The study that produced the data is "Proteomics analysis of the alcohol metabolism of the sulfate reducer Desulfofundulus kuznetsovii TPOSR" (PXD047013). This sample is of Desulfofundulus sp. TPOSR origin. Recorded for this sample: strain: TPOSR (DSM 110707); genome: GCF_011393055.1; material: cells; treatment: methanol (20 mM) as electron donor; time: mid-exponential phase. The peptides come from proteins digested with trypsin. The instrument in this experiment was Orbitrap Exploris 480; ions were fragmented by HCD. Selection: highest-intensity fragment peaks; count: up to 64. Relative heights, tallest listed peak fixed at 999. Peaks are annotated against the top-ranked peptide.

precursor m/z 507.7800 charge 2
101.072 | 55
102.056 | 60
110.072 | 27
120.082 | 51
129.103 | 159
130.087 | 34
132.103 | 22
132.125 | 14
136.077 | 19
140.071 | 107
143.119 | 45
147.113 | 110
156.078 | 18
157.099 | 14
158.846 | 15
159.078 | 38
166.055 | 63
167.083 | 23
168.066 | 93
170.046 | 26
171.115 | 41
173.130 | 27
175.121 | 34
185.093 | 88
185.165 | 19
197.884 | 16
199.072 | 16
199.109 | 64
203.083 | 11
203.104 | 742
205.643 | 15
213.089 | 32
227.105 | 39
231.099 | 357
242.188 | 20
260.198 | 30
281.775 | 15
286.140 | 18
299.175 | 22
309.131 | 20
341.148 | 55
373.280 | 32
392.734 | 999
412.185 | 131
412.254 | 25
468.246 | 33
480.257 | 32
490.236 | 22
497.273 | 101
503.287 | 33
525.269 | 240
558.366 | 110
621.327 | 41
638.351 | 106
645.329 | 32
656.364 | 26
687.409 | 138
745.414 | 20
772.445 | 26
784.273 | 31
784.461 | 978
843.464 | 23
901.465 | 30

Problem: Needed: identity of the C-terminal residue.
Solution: K, lysine.

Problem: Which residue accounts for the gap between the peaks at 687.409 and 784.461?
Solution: The gap amounts to 97.052; the matching residue is proline (P) at residue mass 97.053.

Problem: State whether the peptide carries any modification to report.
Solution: No.

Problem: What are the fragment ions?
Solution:
102.056 immonium E
129.103 y(1)-H2O
130.087 y(1)-NH3
147.113 y(1)
199.109 int. EP-CO
203.104 a(2)
213.089 b(2)-H2O
227.105 int. EP
231.099 b(2)
242.188 y(2)-H2O
260.198 y(2)
299.175 int. NAL
341.148 int. PEN
373.280 y(3)
392.734 y(7) 2+
412.185 int. PENA
525.269 int. PENAL
558.366 y(5)
638.351 int. PENALI
687.409 y(6)
784.461 y(7)

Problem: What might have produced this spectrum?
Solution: {"TEPENALIK": "confident"}

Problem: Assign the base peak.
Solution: The peak at m/z 392.734 is y(7) 2+: the last 7 residues (PENALIK), charge 2+.